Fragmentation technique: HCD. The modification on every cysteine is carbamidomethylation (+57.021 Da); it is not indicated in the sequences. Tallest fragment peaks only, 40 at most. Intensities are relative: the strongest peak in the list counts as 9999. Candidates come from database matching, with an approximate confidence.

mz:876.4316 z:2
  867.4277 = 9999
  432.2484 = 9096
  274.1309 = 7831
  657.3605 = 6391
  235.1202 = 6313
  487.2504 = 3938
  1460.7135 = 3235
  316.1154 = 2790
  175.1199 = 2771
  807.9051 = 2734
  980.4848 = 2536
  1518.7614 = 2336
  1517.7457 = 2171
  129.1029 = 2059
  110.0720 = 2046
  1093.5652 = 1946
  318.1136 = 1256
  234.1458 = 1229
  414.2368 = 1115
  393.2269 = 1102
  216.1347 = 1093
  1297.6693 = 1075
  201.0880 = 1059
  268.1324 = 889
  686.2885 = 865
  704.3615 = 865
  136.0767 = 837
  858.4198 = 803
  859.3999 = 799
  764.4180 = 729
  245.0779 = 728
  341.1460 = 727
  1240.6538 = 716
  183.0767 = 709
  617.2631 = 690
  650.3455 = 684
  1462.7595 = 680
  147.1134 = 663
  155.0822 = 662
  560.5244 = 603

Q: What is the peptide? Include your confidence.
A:
1. HPGYGFLSENKEFAR (99%)

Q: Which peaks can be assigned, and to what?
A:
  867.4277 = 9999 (precursor-H2O++)
  432.2484 = 9096 (?)
  274.1309 = 7831 (b3-H2O+)
  657.3605 = 6391 (?)
  235.1202 = 6313 (b2+)
  487.2504 = 3938 (?)
  1460.7135 = 3235 (y12+)
  316.1154 = 2790 (?)
  175.1199 = 2771 (y1+)
  807.9051 = 2734 (y14++)
  980.4848 = 2536 (y8+)
  1518.7614 = 2336 (y13+ isotope)
  1517.7457 = 2171 (y13+)
  129.1029 = 2059 (?)
  110.0720 = 2046 (imm H)
  1093.5652 = 1946 (y9+)
  318.1136 = 1256 (?)
  234.1458 = 1229 (?)
  414.2368 = 1115 (?)
  393.2269 = 1102 (y3+)
  216.1347 = 1093 (?)
  1297.6693 = 1075 (y11+)
  201.0880 = 1059 (?)
  268.1324 = 889 (?)
  686.2885 = 865 (?)
  704.3615 = 865 (?)
  136.0767 = 837 (imm Y)
  858.4198 = 803 (?)
  859.3999 = 799 (b8+)
  764.4180 = 729 (y6+)
  245.0779 = 728 (?)
  341.1460 = 727 (?)
  1240.6538 = 716 (y10+)
  183.0767 = 709 (?)
  617.2631 = 690 (?)
  650.3455 = 684 (?)
  1462.7595 = 680 (?)
  147.1134 = 663 (?)
  155.0822 = 662 (PG internal)
  560.5244 = 603 (?)